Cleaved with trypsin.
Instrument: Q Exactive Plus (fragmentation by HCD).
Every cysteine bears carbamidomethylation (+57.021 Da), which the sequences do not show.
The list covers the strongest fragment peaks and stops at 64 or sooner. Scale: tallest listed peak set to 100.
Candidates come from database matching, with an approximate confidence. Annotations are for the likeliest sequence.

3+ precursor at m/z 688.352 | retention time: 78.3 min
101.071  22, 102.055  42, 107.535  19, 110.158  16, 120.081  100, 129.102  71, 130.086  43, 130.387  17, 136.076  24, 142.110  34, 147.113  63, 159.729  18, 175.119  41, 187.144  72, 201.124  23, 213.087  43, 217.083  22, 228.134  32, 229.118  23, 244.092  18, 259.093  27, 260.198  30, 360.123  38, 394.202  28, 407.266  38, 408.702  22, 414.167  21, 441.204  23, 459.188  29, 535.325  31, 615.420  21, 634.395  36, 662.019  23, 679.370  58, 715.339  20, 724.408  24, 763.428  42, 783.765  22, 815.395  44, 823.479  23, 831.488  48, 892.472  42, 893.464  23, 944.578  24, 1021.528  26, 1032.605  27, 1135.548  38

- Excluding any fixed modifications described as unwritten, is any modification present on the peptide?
  Yes, the peptide carries oxidation on M3.

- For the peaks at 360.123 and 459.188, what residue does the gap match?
  A residue mass of 99.068, that of valine (V), matches the observed gap of 99.065.

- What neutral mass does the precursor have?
  Evaluating 3 × (m/z − 1.00728) gives 2062.034 Da.

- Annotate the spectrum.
  y1 +K at 147.113 | y2 +L at 260.198 | y3 +F at 407.266 | y4 +Q at 535.325 | y5 +V at 634.395 | y6 +E at 763.428 | y7 +E at 892.472 | y8 +E at 1021.528 | y9 +N at 1135.548 | b2 +PD at 213.087 | b3 +M(+15.99) at 360.123 | b4 +V at 459.188 | b7 +KDI at 815.395 | b12++ at 715.339 | y1-H2O at 129.102 | y1-NH3 at 130.086 | internal DI-CO at 201.124 | internal IN at 228.134 | internal DI at 229.118 | internal NE at 244.092 | internal EE at 259.093 | Q immonium at 101.071 | E immonium at 102.055 | F immonium at 120.081

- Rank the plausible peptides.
  PDM(+15.99)VKDIINEEEVQFLK
Assignment confidence: confident, 99%
Close rivals: n/a

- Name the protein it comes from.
  Alanine--tRNA ligase, cytoplasmic (AARS1, P49588), residues 368 to 384.